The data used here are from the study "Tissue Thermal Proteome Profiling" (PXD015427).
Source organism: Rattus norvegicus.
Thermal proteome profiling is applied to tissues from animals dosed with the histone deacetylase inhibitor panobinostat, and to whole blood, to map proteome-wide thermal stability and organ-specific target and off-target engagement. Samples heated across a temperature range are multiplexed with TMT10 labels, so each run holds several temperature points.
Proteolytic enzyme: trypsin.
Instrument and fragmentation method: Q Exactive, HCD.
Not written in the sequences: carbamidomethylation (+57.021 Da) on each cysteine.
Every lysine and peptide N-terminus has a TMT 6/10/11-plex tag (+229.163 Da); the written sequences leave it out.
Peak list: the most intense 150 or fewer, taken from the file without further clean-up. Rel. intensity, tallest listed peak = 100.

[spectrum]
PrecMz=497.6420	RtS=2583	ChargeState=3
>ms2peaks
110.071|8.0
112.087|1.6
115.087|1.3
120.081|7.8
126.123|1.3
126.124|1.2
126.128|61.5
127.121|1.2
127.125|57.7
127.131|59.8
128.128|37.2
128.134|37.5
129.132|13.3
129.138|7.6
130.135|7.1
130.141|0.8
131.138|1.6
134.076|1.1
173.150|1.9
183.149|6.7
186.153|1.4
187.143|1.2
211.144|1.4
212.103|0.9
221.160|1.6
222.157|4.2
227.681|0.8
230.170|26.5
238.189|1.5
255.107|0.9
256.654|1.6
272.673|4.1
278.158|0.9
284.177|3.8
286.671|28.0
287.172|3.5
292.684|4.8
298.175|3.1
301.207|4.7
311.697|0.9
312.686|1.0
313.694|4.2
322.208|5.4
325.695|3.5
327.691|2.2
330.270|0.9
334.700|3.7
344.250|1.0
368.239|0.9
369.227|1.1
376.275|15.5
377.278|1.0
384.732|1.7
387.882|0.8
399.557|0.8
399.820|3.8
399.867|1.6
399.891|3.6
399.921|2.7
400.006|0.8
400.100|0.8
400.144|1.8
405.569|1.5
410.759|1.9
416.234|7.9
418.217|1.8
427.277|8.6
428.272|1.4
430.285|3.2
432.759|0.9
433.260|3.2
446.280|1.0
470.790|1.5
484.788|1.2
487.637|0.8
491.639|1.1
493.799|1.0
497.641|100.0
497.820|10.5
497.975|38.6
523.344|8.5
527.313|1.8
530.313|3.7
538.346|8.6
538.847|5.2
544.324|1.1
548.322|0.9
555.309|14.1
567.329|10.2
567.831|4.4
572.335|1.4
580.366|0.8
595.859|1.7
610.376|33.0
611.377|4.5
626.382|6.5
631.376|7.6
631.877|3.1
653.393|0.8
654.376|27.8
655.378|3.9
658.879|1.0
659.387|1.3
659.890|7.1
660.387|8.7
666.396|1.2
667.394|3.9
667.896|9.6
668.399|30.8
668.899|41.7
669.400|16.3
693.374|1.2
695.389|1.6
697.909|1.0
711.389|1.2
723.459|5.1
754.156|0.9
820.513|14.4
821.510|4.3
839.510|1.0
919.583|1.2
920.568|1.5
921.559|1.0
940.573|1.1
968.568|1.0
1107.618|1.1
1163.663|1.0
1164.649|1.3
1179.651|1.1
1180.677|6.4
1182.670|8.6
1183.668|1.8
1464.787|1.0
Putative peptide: ADRVPISFK
Estimated probability: 99%
Calculated mass: 1489.9022 Da; Precursor error: +1.3 ppm; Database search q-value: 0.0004; Order not fixed by the main ion series: none
Peak annotations:
497.641	p^3+
126.128	tag reporter
127.131	tag reporter
127.125	tag reporter
497.975	p^3+ isotope
128.134	tag reporter
128.128	tag reporter
610.376	y3
286.671	b3^2+
654.376	b4-NH3
230.170	tag ion
376.275	y1
820.513	y5
555.309	b3-NH3
129.132	tag reporter
538.346	y7^2+
523.344	y2
416.234	b2
120.081	imm F
129.138	tag reporter
130.135	tag reporter
538.847	y7^2+ isotope
723.459	y4
301.207	b1
611.377	y3 isotope
821.510	y5 isotope
655.378	b4-NH3 isotope
287.172	b3^2+ isotope
298.175	internal PIS
327.691	b4-NH3^2+
410.759	y5^2+
384.732	b5^2+
595.859	y8^2+
131.138	tag reporter
112.087	imm R-NH3
572.335	b3
126.123	tag reporter
484.788	b7^2+
126.124	tag reporter
919.583	y6
127.121	tag reporter
491.639	p-H2O^3+
940.573	a7
968.568	b7
377.278	y1 isotope
432.759	b6-NH3^2+
278.158	b3-NH3^2+
653.393	b4-H2O
130.141	tag reporter